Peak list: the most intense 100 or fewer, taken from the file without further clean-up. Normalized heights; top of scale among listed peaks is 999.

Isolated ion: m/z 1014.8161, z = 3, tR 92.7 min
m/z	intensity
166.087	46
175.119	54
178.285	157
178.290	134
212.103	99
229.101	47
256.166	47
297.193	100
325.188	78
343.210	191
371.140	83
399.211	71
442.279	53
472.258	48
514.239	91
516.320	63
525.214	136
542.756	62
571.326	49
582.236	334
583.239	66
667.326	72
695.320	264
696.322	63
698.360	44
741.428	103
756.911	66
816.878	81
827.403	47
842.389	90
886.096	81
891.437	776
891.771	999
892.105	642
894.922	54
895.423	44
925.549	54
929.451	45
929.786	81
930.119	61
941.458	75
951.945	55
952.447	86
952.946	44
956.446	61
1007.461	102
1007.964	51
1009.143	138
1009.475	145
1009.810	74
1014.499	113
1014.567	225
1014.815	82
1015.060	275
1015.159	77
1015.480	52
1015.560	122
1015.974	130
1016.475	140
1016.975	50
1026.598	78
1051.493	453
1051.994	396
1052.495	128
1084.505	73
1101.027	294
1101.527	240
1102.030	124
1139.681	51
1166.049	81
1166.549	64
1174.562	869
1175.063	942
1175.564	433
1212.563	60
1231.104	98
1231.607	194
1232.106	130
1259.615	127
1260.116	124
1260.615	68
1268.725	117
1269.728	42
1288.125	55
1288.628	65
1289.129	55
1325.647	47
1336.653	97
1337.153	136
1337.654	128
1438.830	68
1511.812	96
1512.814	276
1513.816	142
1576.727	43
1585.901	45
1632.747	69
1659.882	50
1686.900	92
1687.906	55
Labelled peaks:
ion	m/z
y1	175.119
NP internal	212.103
a2	229.101
LNP internal	325.188
b3	371.140
y3	399.211
PGGIF internal	472.258
y4	514.239
b5	525.214
y9(2+)	542.756
PGGIFV internal	571.326
b6	582.236
b6 isotope	583.239
a7	667.326
b7	695.320
b7 isotope	696.322
y6	698.360
y13(2+)	816.878
y7	827.403
b8	842.389
y24(3+)	891.437
y24(3+) isotope	891.771
y24(3+) 2nd isotope	892.105
y15(2+)	894.922
y15(2+) isotope	895.423
y25(3+)	929.451
y25(3+) isotope	929.786
y25(3+) 2nd isotope	930.119
b9	941.458
y16(2+)	951.945
y16(2+) isotope	952.447
y16(2+) 2nd isotope	952.946
y8	956.446
y17-NH3(2+)	1007.461
y17-NH3(2+) isotope	1007.964
prec-NH3(3+)	1009.143
prec-NH3(3+) isotope	1009.475
prec-NH3(3+) 2nd isotope	1009.810
prec(3+)	1014.815
y18(2+)	1051.493
y18(2+) isotope	1051.994
y18(2+) 2nd isotope	1052.495
y9	1084.505
y19(2+)	1101.027
y19(2+) isotope	1101.527
y19(2+) 2nd isotope	1102.030
y20-NH3(2+)	1166.049
y20-NH3(2+) isotope	1166.549
y20(2+)	1174.562
y20(2+) isotope	1175.063
y20(2+) 2nd isotope	1175.564
y10	1212.563
y21(2+)	1231.104
y21(2+) isotope	1231.607
y21(2+) 2nd isotope	1232.106
y22(2+)	1259.615
y22(2+) isotope	1260.116
y22(2+) 2nd isotope	1260.615
y23(2+)	1288.125
y23(2+) isotope	1288.628
y23(2+) 2nd isotope	1289.129
y11	1325.647
y24(2+)	1336.653
y24(2+) isotope	1337.153
y24(2+) 2nd isotope	1337.654
y13	1632.747
Candidates:
  C(+39.99)LNPGGIFVAQNGVC(+57.02)FLQQEEAIDSHR 75%
  other 25%

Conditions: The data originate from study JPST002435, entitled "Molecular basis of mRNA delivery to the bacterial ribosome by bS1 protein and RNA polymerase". Sample source (organism): Escherichia coli. Whole-cell cross-linking of E. coli, RpoB pull-down, digestion, peptide size-exclusion chromatography fractionation; LC-MS/MS on Orbitrap Fusion Lumos. Sample conditions: fraction: peptide SEC fraction 7. Protease: trypsin. Acquisition: HCD on Orbitrap Fusion Lumos.